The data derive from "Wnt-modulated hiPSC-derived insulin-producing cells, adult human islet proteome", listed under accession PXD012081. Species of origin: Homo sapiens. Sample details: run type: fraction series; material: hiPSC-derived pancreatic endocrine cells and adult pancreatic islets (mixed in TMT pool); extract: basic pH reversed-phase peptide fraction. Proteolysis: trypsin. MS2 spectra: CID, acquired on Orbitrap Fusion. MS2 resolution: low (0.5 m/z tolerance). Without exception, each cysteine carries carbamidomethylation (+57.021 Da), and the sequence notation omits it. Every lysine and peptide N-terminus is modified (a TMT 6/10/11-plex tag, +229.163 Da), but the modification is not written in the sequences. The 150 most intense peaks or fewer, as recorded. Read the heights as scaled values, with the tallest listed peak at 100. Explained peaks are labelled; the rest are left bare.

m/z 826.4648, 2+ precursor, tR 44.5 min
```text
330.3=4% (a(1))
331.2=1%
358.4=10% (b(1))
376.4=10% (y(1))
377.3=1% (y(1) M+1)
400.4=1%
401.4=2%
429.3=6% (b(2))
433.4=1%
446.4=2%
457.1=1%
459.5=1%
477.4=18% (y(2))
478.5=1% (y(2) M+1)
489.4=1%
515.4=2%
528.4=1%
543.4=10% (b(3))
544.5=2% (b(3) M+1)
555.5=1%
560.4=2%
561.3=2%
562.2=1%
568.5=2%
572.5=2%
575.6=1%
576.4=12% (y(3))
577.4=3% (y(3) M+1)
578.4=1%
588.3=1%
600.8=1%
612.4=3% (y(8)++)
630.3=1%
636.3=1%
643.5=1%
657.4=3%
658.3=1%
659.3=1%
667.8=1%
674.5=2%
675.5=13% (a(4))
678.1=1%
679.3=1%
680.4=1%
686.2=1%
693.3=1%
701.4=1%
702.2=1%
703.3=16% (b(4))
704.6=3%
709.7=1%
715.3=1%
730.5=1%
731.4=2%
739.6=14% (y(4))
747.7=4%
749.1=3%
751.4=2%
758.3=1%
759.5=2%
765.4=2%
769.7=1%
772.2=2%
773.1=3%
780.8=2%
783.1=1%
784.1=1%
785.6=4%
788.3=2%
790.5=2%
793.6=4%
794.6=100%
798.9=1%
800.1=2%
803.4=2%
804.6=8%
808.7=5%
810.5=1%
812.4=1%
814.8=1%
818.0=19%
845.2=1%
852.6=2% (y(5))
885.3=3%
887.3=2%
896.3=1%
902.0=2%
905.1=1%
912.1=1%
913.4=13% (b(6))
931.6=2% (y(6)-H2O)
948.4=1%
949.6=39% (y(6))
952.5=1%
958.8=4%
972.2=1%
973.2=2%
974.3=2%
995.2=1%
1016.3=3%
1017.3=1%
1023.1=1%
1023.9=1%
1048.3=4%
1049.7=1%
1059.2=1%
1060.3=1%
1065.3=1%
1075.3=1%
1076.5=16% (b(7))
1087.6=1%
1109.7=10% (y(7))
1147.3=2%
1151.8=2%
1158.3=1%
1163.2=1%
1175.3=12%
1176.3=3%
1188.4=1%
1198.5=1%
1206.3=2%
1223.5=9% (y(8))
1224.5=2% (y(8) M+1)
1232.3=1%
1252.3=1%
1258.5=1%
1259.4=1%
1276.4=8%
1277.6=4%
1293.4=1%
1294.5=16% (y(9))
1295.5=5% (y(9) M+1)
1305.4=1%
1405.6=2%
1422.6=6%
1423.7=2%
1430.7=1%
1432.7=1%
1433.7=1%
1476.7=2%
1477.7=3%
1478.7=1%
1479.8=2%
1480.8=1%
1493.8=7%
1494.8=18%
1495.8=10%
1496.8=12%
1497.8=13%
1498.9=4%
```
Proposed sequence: QANCPLYVTK
How sure: high
Mods: only the fixed ones
Elemental formula: C68[13C]8H124N16[15N]2O20S
Monoisotopic mass: 1650.9169 Da
Mass error: -1.1 ppm
Explained intensity: 38%
Bond coverage: 9 of 9
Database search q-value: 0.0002
Protein: Dihydropyrimidinase-related protein 4 (DPYSL4, O14531)
Species: Homo sapiens
Observed mass: 1650.915 Da
Order not fixed by the main ion series: none